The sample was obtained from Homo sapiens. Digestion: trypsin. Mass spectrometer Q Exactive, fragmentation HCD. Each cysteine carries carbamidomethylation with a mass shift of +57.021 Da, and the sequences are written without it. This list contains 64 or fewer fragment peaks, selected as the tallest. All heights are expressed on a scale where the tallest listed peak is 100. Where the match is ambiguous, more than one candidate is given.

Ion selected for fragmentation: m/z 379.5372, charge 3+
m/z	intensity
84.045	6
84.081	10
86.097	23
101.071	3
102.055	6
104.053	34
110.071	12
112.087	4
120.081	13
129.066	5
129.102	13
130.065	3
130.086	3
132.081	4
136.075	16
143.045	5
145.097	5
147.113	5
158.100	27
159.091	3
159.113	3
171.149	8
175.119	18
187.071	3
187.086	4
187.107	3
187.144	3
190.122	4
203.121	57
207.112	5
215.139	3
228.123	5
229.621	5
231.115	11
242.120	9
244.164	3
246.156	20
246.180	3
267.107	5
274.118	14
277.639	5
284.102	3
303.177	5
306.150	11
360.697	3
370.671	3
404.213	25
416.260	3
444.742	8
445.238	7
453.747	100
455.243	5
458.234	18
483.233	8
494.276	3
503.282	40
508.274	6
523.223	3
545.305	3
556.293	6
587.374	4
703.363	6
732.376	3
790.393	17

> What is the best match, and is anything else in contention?
MVVSFNRGAR - confident

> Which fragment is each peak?
101.07 → internal-GA-CO
104.05 → imm M
112.09 → imm R-NH3
120.08 → imm F
129.07 → internal-GA
159.11 → internal-VS-CO
175.12 → y1
187.11 → internal-VS
203.12 → a2
231.12 → b2
246.16 → y2
303.18 → y3
360.70 → y6 2+
404.21 → y7 2+
444.74 → y8-H2O 2+
445.24 → y8-NH3 2+
453.75 → y8 2+
494.28 → y9-H2O 2+
503.28 → y9 2+
556.29 → y5-NH3
703.36 → y6-NH3
790.39 → y7-NH3

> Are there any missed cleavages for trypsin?
The chain stayed uncut after R7, which makes 1.

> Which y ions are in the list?
y1, y2, y3, y6, y7, y8 and y9.

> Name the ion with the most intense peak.
m/z 453.747: y8 2+, the last 8 residues (VSFNRGAR), charge 2+.

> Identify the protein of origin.
Ras GTPase-activating-like protein IQGAP1 (IQGAP1, P46940), residues 1054 to 1063 (not unique: other genes encoding it, 1).